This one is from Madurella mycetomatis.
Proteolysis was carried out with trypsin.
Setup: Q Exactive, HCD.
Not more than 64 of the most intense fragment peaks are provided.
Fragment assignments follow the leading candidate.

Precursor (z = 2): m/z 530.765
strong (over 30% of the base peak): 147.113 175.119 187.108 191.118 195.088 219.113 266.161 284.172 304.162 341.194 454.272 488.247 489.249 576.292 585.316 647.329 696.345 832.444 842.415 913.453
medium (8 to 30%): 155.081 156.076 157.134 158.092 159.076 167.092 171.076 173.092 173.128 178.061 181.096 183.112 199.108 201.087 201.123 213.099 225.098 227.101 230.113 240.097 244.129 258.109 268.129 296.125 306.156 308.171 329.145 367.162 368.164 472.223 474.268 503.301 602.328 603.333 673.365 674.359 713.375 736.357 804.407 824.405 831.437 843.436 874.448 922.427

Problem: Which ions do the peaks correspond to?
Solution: 147.113 -> y(1) +K; 284.172 -> y(2) +H; 341.194 -> y(3) +G; 454.272 -> y(4) +I; 585.316 -> y(5) +M; 713.375 -> y(6) +Q; 842.415 -> y(7) +E; 913.453 -> y(8) +A; 219.113 -> b(2) +FA; 266.161 -> y(2)-H2O; 696.345 -> y(6)-NH3; 824.405 -> y(7)-H2O; 191.118 -> a(2); 308.171 -> IGH internal; 329.145 -> AEQ internal

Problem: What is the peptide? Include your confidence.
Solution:
#1 FAEQMIGHK (very strong)

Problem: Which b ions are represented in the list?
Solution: b2.

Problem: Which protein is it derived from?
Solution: Succinate--CoA ligase [ADP-forming] subunit beta, mitochondrial (MMYC01_200763, A0A175WI77), residues 113 to 121.

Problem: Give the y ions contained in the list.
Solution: y1, y2, y3, y4, y5, y6, y7 and y8.